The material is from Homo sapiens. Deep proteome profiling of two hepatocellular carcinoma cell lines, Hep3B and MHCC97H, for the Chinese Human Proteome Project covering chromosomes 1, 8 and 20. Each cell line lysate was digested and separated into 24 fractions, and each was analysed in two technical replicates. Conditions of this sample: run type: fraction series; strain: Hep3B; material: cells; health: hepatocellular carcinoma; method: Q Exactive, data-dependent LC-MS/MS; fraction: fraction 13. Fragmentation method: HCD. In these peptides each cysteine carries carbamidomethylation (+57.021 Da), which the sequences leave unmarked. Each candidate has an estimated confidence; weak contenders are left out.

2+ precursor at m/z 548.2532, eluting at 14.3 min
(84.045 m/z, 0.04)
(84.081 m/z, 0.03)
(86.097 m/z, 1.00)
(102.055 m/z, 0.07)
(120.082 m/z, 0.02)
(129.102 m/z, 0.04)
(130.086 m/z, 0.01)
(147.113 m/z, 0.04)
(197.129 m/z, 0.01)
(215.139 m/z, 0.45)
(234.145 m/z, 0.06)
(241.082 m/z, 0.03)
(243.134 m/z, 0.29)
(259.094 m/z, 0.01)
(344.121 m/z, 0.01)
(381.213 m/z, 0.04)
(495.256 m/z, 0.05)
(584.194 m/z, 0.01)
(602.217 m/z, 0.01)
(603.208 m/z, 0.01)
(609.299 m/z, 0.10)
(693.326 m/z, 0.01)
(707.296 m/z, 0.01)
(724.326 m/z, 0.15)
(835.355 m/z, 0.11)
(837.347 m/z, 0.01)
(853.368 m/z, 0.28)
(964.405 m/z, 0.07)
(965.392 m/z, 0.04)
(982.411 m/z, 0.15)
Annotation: 147.113 = y1 +K; 234.145 = y2 +S; 381.213 = y3 +F; 495.256 = y4 +N; 609.299 = y5 +N; 724.326 = y6 +N[Deamidated]; 853.368 = y7 +E; 982.411 = y8 +E; 243.134 = b2 +IE; 129.102 = y1-H2O; 130.086 = y1-NH3; 707.296 = y6-NH3; 835.355 = y7-H2O; 964.405 = y8-H2O; 965.392 = y8-NH3; 215.139 = a2; 241.082 = internal EE-H2O; 259.094 = internal EE; 344.121 = internal N[Deamidated]NN; 84.045 = imm(E-H2O); 84.081 = imm(K-NH3); 86.097 = imm(L/I); 102.055 = imm(E); 120.082 = imm(F)
Proposed peptides:
1. IEEN[Deamidated]NNFSK (80%)
2. LEEN[Deamidated]NNFSK (15%)
I/L variants: identical fragment masses.
Observed mass: 1094.492 Da